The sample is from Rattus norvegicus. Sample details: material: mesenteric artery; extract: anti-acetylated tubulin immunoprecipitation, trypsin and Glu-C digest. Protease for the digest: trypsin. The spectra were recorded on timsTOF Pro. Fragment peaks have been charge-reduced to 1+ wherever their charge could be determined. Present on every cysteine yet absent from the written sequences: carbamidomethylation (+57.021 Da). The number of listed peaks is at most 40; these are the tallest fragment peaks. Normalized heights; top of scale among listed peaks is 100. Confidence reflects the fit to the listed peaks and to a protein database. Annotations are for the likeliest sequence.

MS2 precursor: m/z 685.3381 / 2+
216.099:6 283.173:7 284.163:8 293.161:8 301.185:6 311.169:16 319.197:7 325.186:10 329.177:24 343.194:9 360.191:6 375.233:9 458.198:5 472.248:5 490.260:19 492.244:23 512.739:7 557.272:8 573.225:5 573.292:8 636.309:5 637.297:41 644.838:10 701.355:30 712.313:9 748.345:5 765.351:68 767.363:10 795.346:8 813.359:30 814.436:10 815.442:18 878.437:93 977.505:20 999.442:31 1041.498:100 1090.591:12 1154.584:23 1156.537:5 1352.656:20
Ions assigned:
375.233: y3
636.309: y5
765.351: y6
878.437: y7
1041.498: y8
1154.584: y9
216.099: b2
329.177: b3
492.244: b4
472.248: y4-NH3
701.355: y6-CH4SO
814.436: y7-CH4SO
977.505: y8-CH4SO
512.739: y8-NH3++
1090.591: y9-CH4SO
311.169: b3-H2O
301.185: a3
Proposed peptides: {"NTLYLEM(ox)NSLR": 0.60, "NTLYLEM(ox)SNLR": 0.40}
Measured neutral mass: 1368.662 Da